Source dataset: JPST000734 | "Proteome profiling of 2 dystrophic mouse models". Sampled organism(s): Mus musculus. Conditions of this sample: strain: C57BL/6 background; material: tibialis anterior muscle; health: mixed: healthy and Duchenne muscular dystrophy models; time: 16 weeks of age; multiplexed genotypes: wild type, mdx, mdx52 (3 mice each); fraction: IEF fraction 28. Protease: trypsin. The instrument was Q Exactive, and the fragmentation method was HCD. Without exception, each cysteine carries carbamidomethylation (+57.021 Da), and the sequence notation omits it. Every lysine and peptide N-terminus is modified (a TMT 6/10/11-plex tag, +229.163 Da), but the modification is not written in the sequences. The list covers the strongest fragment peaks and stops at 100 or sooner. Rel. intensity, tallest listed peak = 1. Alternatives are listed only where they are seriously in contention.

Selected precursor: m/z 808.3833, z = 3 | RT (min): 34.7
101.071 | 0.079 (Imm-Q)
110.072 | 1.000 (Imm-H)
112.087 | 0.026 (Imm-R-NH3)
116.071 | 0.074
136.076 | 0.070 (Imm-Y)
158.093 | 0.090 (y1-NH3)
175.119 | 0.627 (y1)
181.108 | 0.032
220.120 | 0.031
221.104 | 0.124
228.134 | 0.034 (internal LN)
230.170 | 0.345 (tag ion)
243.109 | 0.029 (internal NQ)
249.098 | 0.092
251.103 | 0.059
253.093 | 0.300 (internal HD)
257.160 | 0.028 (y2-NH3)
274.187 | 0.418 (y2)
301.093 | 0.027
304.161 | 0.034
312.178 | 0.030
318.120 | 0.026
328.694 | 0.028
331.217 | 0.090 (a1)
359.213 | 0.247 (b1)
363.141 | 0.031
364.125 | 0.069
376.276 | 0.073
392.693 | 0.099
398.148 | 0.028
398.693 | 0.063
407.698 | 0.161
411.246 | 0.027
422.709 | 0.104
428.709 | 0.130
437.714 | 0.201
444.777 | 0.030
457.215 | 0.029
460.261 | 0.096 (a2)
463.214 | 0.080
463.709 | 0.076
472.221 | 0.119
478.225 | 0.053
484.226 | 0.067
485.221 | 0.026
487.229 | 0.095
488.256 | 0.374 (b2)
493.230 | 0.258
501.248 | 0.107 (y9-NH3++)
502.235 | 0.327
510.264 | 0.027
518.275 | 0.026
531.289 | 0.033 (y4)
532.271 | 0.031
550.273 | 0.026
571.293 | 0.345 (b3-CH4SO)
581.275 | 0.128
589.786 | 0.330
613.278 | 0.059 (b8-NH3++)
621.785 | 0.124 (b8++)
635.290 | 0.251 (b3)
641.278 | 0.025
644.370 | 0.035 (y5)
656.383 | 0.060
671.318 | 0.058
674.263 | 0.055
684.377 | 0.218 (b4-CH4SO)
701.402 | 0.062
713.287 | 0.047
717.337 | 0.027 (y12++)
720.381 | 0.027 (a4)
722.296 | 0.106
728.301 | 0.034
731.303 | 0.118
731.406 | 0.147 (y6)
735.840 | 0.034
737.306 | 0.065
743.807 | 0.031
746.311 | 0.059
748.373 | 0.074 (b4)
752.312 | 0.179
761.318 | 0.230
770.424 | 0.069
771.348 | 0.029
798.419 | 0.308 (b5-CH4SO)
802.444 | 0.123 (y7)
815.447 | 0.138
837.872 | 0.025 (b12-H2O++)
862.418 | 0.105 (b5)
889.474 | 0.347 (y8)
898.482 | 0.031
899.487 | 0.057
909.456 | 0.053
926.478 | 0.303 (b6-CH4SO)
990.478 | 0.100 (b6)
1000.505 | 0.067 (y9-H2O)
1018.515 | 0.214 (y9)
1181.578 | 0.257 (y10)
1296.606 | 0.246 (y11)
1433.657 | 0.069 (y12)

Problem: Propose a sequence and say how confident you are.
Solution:
- EEM(+15.99)LNQHDYESASLQEVR, 99%

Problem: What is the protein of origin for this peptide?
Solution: Alpha-actinin-3 (Actn3, O88990), residues 427 to 444.